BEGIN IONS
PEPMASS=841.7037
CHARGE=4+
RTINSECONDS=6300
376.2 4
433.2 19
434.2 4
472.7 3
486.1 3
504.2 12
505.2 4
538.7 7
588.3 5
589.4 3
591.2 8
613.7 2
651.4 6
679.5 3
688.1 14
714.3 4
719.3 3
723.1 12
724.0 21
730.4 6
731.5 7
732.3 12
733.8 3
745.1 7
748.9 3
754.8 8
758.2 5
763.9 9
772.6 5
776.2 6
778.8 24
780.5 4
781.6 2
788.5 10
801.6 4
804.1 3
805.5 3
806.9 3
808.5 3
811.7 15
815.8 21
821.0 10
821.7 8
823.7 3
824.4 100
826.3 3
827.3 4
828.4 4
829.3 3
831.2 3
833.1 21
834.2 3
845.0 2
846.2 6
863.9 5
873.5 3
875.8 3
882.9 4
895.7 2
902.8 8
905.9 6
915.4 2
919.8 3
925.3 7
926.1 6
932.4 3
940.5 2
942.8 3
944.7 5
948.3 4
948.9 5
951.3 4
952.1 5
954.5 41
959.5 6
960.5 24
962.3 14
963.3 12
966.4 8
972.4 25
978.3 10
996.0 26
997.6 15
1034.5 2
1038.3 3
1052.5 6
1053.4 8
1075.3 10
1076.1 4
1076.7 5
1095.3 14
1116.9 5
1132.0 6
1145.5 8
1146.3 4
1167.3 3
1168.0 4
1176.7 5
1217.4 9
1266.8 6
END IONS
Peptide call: no peptide assigned
Precursor neutral mass: 3362.786 Da

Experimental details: Sample source (organism): Mus musculus. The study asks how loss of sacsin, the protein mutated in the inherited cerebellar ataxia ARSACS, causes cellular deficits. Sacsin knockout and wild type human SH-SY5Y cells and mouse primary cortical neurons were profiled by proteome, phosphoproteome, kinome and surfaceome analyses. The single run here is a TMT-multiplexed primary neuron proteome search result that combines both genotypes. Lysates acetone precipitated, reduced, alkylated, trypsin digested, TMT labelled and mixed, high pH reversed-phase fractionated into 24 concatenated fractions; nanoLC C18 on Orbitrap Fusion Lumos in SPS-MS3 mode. The digestion used trypsin. MS/MS fragmentation: CID. Expect fragment mass errors of up to 0.5 m/z.